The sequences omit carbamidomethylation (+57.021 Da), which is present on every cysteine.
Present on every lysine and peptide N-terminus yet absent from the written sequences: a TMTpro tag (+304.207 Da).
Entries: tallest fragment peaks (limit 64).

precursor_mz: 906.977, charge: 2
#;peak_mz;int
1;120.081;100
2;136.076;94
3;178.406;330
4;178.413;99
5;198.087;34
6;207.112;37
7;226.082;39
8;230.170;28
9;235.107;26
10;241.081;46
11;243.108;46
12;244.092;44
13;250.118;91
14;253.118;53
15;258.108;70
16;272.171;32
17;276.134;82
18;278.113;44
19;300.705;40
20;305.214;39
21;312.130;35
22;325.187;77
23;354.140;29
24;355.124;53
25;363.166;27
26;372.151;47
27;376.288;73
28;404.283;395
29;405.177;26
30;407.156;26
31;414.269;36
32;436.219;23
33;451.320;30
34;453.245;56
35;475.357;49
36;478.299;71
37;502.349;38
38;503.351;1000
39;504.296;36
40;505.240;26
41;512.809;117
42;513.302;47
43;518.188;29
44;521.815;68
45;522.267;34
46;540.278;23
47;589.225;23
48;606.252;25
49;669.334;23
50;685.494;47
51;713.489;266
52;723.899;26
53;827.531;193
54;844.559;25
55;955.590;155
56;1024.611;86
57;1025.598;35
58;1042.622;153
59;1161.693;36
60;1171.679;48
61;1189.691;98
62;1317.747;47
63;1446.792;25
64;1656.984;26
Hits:
  VVPLNQSFQENYA - 0.99
Modified residues: only the fixed ones
Formula: C76[13C]7H126N18[15N]2O25
Bonds covered: 10 of 12
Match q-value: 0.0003
Taxon: Homo sapiens
Neutral mass: 1811.939 Da
Order not shown by the fragments: P3-L4, Y12-A13
Annotation: 253.118 [y2] | 404.283 [b1] | 503.351 [b2] | 713.489 [b4] | 827.531 [b5] | 955.590 [b6] | 1042.622 [b7] | 1189.691 [b8] | 1317.747 [b9] | 1446.792 [b10] | 235.107 [y2-H2O] | 606.252 [y5-H2O] | 1024.611 [b7-H2O] | 1025.598 [b7-NH3] | 1171.679 [b8-H2O] | 376.288 [a1] | 475.357 [a2] | 685.494 [a4] | 1161.693 [a8] | 226.082 [int EN-H2O] | 243.108 [int NQ] | 244.092 [int EN] | 250.118 [int NY-CO] | 258.108 [int QE] | 276.134 [int FQ] | 278.113 [int NY] | 325.187 [int PLN] | 354.140 [int QEN-H2O] | 363.166 [int QSF] | 372.151 [int QEN] | 405.177 [int FQE] | 407.156 [int ENY] | 453.245 [int PLNQ] | 540.278 [int PLNQS] | 120.081 [imm. F] | 136.076 [imm. Y] | 305.214 [intact tag]

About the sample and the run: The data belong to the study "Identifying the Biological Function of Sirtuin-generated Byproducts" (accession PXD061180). The sample was prepared from Homo sapiens. Experimental condition: strain: HCT116; material: cell lysate; extract: soluble fraction after 48-58 °C heat gradient; multiplexed treatments: water control, O-acetyl-ADP-ribose, ADP-ribose, nicotinamide, NAD, AMP (1 mM each). Digest: trypsin. Instrument = Orbitrap Fusion Lumos; fragmentation = HCD.